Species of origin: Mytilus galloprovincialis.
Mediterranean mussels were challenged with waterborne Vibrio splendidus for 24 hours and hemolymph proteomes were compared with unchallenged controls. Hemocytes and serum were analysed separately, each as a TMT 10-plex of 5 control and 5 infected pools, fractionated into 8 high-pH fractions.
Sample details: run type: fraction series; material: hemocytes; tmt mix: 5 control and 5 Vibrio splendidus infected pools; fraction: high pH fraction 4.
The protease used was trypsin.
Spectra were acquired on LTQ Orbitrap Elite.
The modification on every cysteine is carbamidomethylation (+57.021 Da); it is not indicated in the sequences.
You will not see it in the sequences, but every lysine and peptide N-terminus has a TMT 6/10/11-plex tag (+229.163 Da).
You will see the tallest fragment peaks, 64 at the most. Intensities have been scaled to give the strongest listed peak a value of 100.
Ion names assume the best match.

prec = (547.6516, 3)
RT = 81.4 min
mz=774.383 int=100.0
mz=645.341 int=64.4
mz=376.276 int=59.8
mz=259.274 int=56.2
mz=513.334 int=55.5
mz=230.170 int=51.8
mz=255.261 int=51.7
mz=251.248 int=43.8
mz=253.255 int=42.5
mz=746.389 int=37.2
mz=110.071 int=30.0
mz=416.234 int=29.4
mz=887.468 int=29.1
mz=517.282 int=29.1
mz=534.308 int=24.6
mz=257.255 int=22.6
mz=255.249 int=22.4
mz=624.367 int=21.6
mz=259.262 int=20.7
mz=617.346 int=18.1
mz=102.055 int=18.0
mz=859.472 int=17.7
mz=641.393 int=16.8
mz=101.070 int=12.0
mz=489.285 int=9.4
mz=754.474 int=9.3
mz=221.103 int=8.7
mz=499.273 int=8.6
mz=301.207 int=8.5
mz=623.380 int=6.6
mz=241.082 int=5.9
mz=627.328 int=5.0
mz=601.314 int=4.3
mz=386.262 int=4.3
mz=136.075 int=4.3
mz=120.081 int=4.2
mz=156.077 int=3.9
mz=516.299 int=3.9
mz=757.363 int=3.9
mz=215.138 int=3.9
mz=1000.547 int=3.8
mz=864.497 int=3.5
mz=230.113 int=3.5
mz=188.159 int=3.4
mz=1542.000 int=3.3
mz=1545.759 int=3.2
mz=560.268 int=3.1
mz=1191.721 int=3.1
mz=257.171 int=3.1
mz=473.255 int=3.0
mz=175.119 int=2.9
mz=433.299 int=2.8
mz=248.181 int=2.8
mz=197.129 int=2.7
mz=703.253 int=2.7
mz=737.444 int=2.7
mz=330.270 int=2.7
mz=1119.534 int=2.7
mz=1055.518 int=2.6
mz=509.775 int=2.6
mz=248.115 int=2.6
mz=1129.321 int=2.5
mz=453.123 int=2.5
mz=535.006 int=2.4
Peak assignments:
ion	m/z
y1 +K	376.276
y2 +H	513.334
y2++	257.171
y3 +Q	641.393
y4 +L	754.474
b1 +A	301.207
b2 +D	416.234
b3 +T	517.282
b4 +Q	645.341
b5 +E	774.383
b6 +L	887.468
b7 +L	1000.547
y3-H2O	623.380
y3-NH3	624.367
y4-NH3	737.444
b3-H2O	499.273
b4-H2O	627.328
b5-NH3	757.363
a3	489.285
a4	617.346
a5	746.389
a6	859.472
int. TQ	230.113
Q immonium	101.070
E immonium	102.055
H immonium	110.071
cleaved tag	230.170
Leading candidate: ADTQELLQHK
Confidence: 99%
Modifications: only the fixed ones; Organism: Mytilus galloprovincialis; Observed mass: 1639.933 Da